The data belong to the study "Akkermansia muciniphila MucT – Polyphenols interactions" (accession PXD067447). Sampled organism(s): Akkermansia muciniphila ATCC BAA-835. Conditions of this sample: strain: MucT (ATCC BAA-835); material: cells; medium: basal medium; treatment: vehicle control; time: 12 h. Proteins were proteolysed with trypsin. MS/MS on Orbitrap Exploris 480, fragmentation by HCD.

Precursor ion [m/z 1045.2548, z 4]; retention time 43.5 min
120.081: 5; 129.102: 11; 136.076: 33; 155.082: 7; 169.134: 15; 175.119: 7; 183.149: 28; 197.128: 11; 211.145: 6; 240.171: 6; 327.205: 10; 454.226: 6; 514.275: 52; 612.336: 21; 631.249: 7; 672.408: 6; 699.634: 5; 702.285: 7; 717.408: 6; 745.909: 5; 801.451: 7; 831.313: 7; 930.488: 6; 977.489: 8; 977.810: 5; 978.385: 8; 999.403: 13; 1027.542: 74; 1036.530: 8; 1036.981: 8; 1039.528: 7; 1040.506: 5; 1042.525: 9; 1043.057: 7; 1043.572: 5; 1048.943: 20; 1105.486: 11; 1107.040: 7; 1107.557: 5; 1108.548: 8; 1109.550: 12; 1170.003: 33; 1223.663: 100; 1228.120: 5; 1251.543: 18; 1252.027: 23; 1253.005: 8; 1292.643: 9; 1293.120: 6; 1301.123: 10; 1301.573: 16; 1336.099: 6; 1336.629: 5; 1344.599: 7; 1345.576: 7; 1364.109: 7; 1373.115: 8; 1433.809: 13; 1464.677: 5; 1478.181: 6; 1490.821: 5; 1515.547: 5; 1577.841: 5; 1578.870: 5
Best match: SENHYAEFSECSMKPQEVLEYVSGPIPVPEEGEVLVR - 99%
PTMs: none; Chemical formula: C184H281N45O62S2; Monoisotopic mass: 4176.9660 Da; Error: +5.8 ppm; Matched intensity: 71%; Cleavages seen: 19 of 36; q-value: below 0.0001; Organism: Akkermansia muciniphila; Residues whose order the peaks leave open: S1-Y5, S9-M13, K14-E17, P25-I26, P27-V28, G32-V36
Peak labels:
immonium F	120.08
immonium Y	136.08
internal-GP	155.08
internal-PV-CO	169.13
y1	175.12
internal-PI-CO	183.15
internal-PV	197.13
internal-PI	211.15
y9++	514.28
y11++	612.34
b5	631.25
y6	672.41
b18+++	699.63
b6	702.29
y13++	717.41
y14++	745.91
y7	801.45
b7	831.31
y8	930.49
b8	978.39
b17++	999.40
y9	1027.54
b18++	1048.94
b19++	1105.49
b20++	1170.00
y11	1223.66
b21++	1251.54
b23++	1344.60
b24-H2O++	1364.11
b24++	1373.12
y13	1433.81
b26++	1478.18
y14	1490.82
b13	1515.55
y15	1577.84